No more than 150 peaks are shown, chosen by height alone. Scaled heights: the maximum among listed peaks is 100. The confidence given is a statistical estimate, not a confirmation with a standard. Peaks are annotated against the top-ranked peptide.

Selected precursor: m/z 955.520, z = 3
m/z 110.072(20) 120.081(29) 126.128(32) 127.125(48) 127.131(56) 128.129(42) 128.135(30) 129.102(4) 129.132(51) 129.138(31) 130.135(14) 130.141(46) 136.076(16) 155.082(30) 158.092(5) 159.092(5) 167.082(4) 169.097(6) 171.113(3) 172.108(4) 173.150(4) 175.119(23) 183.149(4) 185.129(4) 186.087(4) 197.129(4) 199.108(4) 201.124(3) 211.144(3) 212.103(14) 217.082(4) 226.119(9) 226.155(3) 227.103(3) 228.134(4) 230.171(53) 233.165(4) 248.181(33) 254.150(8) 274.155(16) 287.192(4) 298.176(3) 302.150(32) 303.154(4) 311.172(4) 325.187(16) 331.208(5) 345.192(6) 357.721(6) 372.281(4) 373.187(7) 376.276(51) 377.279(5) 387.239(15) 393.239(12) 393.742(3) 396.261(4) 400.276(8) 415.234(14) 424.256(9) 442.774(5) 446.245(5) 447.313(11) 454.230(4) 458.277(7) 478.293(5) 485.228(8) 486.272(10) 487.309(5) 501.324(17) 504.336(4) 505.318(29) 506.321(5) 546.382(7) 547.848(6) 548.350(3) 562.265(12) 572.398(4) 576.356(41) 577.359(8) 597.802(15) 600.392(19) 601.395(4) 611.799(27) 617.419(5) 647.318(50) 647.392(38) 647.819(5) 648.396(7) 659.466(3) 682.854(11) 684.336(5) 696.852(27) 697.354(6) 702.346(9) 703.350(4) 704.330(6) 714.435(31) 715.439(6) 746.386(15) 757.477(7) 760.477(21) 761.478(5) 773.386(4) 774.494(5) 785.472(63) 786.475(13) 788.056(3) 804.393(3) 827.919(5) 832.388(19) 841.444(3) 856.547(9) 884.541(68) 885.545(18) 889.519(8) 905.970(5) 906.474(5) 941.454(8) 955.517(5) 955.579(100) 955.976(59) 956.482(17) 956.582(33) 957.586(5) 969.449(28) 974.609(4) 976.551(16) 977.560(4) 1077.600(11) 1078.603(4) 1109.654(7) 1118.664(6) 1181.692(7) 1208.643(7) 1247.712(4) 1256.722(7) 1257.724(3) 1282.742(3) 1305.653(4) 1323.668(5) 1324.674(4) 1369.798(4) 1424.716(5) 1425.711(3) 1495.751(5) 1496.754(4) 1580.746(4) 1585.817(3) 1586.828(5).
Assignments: 376.28 y1 +K[TMT6plex]; 505.32 y2 +E; 576.36 y3 +A; 647.39 y4 +A; 760.48 y5 +L; 889.52 y6 +E; 976.55 y7 +S; 1077.60 y8 +T; 1208.64 y9 +M; 1323.67 y10 +D; 1424.72 y11 +T; 1495.75 y12 +A; 287.19 b1 +[TMT6plex]-G; 400.28 b2 +I; 501.32 b3 +T; 600.39 b4 +V; 714.44 b5 +N; 785.47 b6 +A; 884.54 b7 +V; 1109.65 b10 +APG; 1256.72 b11 +F; 1369.80 b12 +I; 487.31 y2-H2O; 1305.65 y10-H2O; 372.28 a2; 572.40 a4; 757.48 a6; 856.55 a7; 955.52 precursor^3; 226.12 internal APG; 302.15 internal PGF; 325.19 internal VAPG; 373.19 internal APGF; 415.23 internal PGFI; 486.27 internal PGFIA; 120.08 F immonium; 230.17 intact tag; 126.13 tag reporter; 127.13 tag reporter; 127.13 tag reporter; 128.13 tag reporter; 128.14 tag reporter; 129.13 tag reporter; 129.14 tag reporter; 130.14 tag reporter; 130.14 tag reporter; 303.15 internal PGF 13C; 377.28 y1 13C; 506.32 y2 13C; 577.36 y3 13C; 601.40 b4 13C; 648.40 y4 13C; 715.44 b5 13C; 761.48 y5 13C; 786.48 b6 13C; 885.55 b7 13C; 977.56 y7 13C; 1078.60 y8 13C; 1257.72 b11 13C; 1324.67 y10 13C; 1425.71 y11 13C; 1496.75 y12 13C
Candidate: [TMT6plex]-GITVNAVAPGFIATDMTSELAAEK[TMT6plex] [0.99]
Monoisotopic mass: 2863.5407 Da; Backbone bonds with an ion: 21 of 23; Protein: 3-oxoacyl-[acyl-carrier-protein] reductase (Synpcc7942_0684, Q31QF3); Residues: 180-203; Stretches of unproven order: A8-G10

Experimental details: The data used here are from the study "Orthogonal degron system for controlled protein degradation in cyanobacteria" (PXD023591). The sample under study is from Synechococcus elongatus PCC 7942 = FACHB-805. Experimental condition: strain: PCC 7942; method: TMT labelling, nanoLC-MS/MS Q Exactive HF-X, HCD DDA; mixed conditions: uninduced, 2 h induced, 4 h induced degron system (3 replicates each). Protease for the digest: trypsin.